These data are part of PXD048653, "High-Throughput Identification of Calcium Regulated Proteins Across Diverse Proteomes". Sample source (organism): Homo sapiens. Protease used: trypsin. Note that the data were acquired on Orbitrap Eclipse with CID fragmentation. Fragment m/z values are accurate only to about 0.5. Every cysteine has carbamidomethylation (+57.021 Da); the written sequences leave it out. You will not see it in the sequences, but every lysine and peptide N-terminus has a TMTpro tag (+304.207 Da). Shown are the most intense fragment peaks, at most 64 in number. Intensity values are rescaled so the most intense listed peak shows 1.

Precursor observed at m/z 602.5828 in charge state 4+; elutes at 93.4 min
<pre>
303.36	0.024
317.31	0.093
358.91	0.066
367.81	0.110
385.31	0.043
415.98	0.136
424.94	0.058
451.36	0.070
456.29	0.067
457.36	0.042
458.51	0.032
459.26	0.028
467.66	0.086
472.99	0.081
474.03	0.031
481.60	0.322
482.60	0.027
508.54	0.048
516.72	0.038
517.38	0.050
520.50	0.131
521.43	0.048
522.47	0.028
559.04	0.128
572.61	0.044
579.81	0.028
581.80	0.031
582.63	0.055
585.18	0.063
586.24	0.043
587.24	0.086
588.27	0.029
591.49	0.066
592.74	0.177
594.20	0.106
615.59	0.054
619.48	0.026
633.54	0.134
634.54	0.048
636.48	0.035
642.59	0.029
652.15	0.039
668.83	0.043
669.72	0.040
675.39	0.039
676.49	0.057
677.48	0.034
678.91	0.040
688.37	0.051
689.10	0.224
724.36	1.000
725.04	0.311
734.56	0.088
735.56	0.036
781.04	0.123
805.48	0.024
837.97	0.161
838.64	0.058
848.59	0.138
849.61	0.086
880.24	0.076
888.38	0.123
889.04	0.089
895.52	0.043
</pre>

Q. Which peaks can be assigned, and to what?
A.
385.31	y3 +LPR
619.48	y5 +YA
676.49	y6 +G
805.48	y7 +E
724.36	y13++
559.04	y15+++ +NI
888.38	y16++ +T
592.74	y16+++
520.50	b2 +NT
633.54	b3 +L
317.31	b3++
734.56	b4 +T
367.81	b4++
848.59	b5 +N
481.60	b6++ +I
521.43	b2 13C
634.54	b3 13C
735.56	b4 13C
849.61	b5 13C

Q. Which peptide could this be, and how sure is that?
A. NTLTNIAM(+15.99)RPGLEGYALPR [very high]

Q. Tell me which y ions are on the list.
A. y3, y5, y6, y7, y13, y15 and y16.

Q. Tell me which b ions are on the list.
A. b2, b3, b4, b5 and b6.

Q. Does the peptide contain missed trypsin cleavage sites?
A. No, none.

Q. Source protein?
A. DNA replication licensing factor MCM5 (MCM5, P33992), residues 177 to 195.